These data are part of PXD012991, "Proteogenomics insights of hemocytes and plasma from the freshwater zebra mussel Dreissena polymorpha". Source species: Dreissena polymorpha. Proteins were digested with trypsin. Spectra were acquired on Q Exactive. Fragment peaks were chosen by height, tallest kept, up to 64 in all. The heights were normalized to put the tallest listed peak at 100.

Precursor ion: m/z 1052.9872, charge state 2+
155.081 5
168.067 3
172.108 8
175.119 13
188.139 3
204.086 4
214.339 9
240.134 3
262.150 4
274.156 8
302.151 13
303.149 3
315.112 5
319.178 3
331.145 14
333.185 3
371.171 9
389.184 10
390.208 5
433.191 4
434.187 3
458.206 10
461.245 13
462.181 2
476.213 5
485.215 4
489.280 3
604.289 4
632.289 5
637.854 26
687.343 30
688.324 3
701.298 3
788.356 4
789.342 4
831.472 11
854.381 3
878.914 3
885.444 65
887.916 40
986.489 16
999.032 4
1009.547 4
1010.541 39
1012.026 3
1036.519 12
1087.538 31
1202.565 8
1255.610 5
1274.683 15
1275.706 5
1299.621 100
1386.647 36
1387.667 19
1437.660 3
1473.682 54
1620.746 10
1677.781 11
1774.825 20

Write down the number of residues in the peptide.
The peptide has 21 residues.

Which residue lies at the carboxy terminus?
R (arginine).

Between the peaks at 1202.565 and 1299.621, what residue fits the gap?
Gap 97.056: proline (P), residue mass 97.053.

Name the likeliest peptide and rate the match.
* LGC[Carbamidomethyl]PGFSSPDTTPTPEAGASR (confidence 99%)

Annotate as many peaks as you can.
m/z 155.081: int. PG
m/z 175.119: y1
m/z 262.150: y2
m/z 302.151: int. PGF
m/z 303.149: a3
m/z 315.112: int. GC[Carbamidomethyl]P
m/z 331.145: b3
m/z 333.185: y3
m/z 389.184: int. PGFS
m/z 390.208: y4
m/z 461.245: y5
m/z 462.181: int. C[Carbamidomethyl]PGF
m/z 476.213: int. PGFSS
m/z 485.215: b5
m/z 604.289: a6
m/z 632.289: b6
m/z 687.343: y7
m/z 701.298: b7-H2O
m/z 878.914: y18-H2O 2+
m/z 885.444: y9
m/z 887.916: y18 2+
m/z 986.489: y10
m/z 1087.538: y11
m/z 1202.565: y12
m/z 1299.621: y13
m/z 1386.647: y14
m/z 1473.682: y15
m/z 1620.746: y16
m/z 1677.781: y17
m/z 1774.825: y18

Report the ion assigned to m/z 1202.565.
At m/z 1202.565 the ion is y12, which denotes the last 12 residues (DTTPTPEAGASR), charge 1+.

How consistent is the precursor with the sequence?
Theoretical m/z 1052.9838; mass error +3.2 ppm.

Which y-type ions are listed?
y1, y2, y3, y4, y5, y7, y9, y10, y11, y12, y13, y14, y15, y16, y17 and y18.

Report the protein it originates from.
Glutamate--cysteine ligase (DPMN_087164, A0A9D4KRR3), residues 63 to 83.